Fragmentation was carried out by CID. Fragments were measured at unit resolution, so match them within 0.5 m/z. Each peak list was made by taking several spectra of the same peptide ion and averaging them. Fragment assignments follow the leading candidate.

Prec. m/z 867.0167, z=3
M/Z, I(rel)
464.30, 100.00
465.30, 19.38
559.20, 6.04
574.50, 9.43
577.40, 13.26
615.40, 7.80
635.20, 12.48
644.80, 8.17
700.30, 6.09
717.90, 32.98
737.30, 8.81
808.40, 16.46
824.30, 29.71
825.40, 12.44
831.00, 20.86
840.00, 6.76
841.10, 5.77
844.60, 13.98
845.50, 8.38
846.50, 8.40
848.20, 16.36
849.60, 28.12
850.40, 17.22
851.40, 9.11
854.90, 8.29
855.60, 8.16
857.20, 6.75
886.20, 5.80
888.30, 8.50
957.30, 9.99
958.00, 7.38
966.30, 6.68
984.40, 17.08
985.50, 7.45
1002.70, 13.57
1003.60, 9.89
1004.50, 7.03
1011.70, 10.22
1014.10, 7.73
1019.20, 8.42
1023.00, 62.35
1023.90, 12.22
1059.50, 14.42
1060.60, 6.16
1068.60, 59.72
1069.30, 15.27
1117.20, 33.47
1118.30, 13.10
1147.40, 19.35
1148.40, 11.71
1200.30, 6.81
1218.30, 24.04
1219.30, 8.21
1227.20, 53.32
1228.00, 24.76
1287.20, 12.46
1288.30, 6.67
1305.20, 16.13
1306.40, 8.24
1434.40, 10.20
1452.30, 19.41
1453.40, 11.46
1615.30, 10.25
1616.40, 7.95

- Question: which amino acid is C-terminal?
  Lysine, i.e. K.

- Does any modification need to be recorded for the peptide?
  Yes. Reportable: carbamidomethylation on C1, carbamidomethylation on C5, carbamidomethylation on C14 and carbamidomethylation on C16.

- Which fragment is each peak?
  y4	464.30
y5 +L	577.40
y6 +C[Carbamidomethyl]	737.30
y7 +S	824.30
y8 +C[Carbamidomethyl]	984.40
y9 +Y	1147.40
y9++	574.50
y16++	957.30
b10	1218.30
b11 +S	1305.20
b12 +F	1452.30
b13++ +Y	808.40
b14++ +C[Carbamidomethyl]	888.30
b16++ +SC[Carbamidomethyl]	1011.70
b17++ +L	1068.60
b20++ +PGY	1227.20
y8-H2O	966.30
y14-H2O++	840.00
b7-NH3	886.20
b10-H2O	1200.30
b12-H2O	1434.40
b12-H2O++	717.90
b17-H2O++	1059.50
b9 or b18++	1117.20
y4 isotope	465.30
y7 isotope	825.40
y8 isotope	985.50
y9 isotope	1148.40
b10 isotope	1219.30
b12 isotope	1453.40

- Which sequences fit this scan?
  1. C[Carbamidomethyl]DHNC[Carbamidomethyl]TDTITSFYC[Carbamidomethyl]SC[Carbamidomethyl]LPGYK (99%)